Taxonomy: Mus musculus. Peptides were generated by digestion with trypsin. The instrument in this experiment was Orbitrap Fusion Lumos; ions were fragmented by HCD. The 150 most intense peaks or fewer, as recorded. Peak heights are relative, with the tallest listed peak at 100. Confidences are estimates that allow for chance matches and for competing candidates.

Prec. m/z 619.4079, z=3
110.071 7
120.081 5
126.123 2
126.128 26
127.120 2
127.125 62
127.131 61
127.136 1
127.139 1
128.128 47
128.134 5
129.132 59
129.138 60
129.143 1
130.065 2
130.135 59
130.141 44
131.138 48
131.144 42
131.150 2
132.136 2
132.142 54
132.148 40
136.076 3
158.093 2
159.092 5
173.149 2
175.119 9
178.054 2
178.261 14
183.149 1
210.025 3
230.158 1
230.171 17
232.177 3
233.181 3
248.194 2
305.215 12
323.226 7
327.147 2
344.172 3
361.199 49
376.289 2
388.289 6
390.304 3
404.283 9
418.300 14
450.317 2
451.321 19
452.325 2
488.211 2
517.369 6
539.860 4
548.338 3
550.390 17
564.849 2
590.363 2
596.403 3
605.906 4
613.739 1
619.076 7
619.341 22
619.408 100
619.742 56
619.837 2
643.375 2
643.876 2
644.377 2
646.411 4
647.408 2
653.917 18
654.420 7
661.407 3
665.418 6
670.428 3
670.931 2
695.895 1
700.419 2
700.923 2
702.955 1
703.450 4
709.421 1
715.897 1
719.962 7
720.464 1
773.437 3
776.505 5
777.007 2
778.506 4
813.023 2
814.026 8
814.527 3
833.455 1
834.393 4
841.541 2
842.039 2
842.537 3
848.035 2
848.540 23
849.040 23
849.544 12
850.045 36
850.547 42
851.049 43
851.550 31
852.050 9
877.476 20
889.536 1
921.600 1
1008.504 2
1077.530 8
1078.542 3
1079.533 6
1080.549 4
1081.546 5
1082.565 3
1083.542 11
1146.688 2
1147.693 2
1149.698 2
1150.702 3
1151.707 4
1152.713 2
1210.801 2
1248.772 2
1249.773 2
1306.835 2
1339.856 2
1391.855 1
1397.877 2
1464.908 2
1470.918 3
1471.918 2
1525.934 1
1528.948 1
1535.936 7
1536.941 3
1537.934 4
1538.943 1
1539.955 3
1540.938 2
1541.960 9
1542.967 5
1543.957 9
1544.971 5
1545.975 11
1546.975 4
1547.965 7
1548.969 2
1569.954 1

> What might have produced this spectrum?
[TMTpro]-LVEK[TMTpro]LDVK[TMTpro]
P(correct): 0.99

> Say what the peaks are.
y1 = 451.32 | y2 = 550.39 | y3 = 665.42 | y4 = 778.51 | y5 = 1210.80 | y5^2+ = 605.91 | y6 = 1339.86 | y6^2+ = 670.43 | y7^2+ = 719.96 | b1 = 418.30 | b2 = 517.37 | b3 = 646.41 | b4^2+ = 539.86 | b5^2+ = 596.40 | b6 = 1306.84 | b6^2+ = 653.92 | b7^2+ = 703.45 | y3-H2O = 647.41 | a1 = 390.30 | precursor^3+ = 619.41 | cleaved tag = 305.22 | tag reporter = 126.12 | tag reporter = 126.13 | tag reporter = 127.12 | tag reporter = 127.13 | tag reporter = 127.13 | tag reporter = 127.14 | tag reporter = 127.14 | tag reporter = 128.13 | tag reporter = 128.13 | tag reporter = 129.13 | tag reporter = 129.14 | tag reporter = 129.14 | tag reporter = 130.14 | tag reporter = 130.14 | tag reporter = 131.14 | tag reporter = 131.14 | tag reporter = 131.15 | tag reporter = 132.14 | tag reporter = 132.14 | tag reporter = 132.15 | y1 iso1 = 452.33 | precursor^3+ iso1 = 619.74 | b6^2+ iso1 = 654.42 | y6^2+ iso1 = 670.93 | y7^2+ iso1 = 720.46